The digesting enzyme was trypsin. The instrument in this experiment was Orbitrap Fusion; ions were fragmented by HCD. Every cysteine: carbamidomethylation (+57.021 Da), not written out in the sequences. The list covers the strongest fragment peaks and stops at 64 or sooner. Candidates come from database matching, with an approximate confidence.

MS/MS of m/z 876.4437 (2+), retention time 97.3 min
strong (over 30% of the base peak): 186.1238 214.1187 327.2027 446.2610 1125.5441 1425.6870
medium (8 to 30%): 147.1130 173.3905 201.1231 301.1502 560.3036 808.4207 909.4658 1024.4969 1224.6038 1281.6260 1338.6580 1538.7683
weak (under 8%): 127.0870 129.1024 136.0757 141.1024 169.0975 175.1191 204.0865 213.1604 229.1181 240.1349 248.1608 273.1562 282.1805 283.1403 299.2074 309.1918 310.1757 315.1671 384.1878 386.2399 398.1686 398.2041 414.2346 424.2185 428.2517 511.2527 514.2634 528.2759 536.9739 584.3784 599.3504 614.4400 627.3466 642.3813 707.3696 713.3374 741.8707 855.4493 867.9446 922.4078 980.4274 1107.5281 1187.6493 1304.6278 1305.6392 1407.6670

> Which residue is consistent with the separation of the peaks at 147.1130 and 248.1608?
Here the gap is 101.0478, a match for threonine (T) with its residue mass of 101.0477.

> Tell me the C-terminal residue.
Lysine, K.

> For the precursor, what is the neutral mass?
1750.873 Da, calculated as (m/z − 1.00728) × 2.

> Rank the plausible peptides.
NVISGGVTDTTFNPTTK [0.99]

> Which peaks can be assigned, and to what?
147.1130 -> y1, 248.1608 -> y2, 446.2610 -> y4, 560.3036 -> y5, 707.3696 -> y6, 808.4207 -> y7, 909.4658 -> y8, 1024.4969 -> y9, 1125.5441 -> y10, 1224.6038 -> y11, 1281.6260 -> y12, 1338.6580 -> y13, 1425.6870 -> y14, 1538.7683 -> y15, 214.1187 -> b2, 327.2027 -> b3, 414.2346 -> b4, 528.2759 -> b6, 627.3466 -> b7, 129.1024 -> y1-18, 428.2517 -> y4-18, 1107.5281 -> y10-18, 1407.6670 -> y14-18, 309.1918 -> b3-18, 310.1757 -> b3-17, 511.2527 -> b6-17, 186.1238 -> a2, 299.2074 -> a3, 386.2399 -> a4, 599.3504 -> a7, 201.1231 -> internal-IS, 213.1604 -> internal-VI, 301.1502 -> internal-SGGV, 315.1671 -> internal-ISGG